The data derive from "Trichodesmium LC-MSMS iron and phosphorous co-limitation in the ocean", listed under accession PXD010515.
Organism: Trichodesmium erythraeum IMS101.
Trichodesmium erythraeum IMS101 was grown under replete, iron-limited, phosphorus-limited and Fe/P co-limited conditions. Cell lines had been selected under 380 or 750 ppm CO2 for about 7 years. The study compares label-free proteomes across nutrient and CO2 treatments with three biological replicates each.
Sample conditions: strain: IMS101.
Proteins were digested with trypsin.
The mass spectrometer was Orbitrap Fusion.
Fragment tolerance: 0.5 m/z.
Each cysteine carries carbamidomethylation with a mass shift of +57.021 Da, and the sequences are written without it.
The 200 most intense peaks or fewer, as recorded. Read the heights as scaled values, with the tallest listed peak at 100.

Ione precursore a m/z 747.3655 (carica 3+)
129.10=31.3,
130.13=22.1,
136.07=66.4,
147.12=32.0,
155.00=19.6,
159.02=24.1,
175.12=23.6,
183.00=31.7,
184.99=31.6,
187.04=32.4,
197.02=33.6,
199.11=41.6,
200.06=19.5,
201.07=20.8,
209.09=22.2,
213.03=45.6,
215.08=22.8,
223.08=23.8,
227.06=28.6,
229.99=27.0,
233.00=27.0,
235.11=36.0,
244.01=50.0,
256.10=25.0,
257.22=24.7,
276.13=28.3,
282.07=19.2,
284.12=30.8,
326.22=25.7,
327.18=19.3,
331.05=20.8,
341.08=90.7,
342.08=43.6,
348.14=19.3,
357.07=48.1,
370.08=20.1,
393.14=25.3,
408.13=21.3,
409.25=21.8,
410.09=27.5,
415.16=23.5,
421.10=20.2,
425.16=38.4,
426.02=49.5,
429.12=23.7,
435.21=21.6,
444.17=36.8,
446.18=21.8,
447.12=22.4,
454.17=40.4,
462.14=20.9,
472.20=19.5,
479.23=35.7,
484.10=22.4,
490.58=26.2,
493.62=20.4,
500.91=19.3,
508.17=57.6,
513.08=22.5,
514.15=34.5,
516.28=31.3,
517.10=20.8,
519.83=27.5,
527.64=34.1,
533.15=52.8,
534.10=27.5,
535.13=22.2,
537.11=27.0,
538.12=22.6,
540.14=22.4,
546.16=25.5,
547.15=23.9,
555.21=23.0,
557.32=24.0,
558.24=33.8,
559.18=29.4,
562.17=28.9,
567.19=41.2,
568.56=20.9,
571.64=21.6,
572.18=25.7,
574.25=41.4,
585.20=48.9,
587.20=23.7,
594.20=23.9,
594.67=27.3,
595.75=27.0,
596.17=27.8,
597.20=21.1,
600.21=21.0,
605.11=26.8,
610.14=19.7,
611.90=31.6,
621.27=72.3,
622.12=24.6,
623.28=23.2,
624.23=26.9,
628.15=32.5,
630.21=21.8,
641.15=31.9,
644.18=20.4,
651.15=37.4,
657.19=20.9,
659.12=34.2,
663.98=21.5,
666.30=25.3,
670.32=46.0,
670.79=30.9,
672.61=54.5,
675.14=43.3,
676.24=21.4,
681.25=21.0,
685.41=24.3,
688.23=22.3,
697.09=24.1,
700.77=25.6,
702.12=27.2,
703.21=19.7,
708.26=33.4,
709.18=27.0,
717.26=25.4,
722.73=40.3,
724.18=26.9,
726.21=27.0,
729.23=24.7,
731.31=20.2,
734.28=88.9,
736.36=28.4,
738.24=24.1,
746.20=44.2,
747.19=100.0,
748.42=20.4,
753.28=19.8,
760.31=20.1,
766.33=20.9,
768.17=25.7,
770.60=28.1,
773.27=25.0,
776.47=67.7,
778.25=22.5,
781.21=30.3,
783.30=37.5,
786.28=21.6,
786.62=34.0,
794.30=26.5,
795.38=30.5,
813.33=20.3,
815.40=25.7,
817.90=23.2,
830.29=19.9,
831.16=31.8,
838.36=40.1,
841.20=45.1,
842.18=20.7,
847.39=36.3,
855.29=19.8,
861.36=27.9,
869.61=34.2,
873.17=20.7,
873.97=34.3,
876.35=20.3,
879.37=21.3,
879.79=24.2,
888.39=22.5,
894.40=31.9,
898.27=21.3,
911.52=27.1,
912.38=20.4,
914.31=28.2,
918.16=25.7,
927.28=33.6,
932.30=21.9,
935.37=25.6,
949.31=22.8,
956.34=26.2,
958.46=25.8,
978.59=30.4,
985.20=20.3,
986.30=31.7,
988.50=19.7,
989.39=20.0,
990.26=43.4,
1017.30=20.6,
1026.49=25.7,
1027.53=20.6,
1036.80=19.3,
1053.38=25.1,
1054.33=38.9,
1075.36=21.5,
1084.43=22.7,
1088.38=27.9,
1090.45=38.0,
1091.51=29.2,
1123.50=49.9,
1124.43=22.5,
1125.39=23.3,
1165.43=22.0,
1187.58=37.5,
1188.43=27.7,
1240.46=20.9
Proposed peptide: DYM(+15.99)DKGDLVPDQLILDM(+15.99)VK (99%)
Modifications: oxidation on M3 and oxidation on M17; Formula: C97H158N22O34S2; Precursor error: -0.2 ppm; Intensity explained: 15%; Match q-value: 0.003; From protein: Adenylate kinase (adk, Q110C6); Position in protein: 52-70; Protein's organism: Trichodesmium erythraeum; Stretches of unproven order: D1-M3, D4-K5, L8-V9, D11-Q12, M17-V18
Assigned peaks: {"136.07": "immonium Y", "147.12": "y1", "393.14": "y3", "421.10": "b7(2+)", "426.02": "b3", "508.17": "y4", "527.64": "b9(2+)", "594.20": "y10(2+)", "621.27": "y5", "622.12": "y5+i", "717.26": "y6-NH3", "726.21": "b6", "734.28": "y6", "786.62": "y14(2+)", "841.20": "b7", "842.18": "b7+i", "847.39": "y7", "958.46": "y8-NH3", "1053.38": "b9", "1090.45": "y9", "1091.51": "y9+i", "1187.58": "y10", "1188.43": "y10+i"}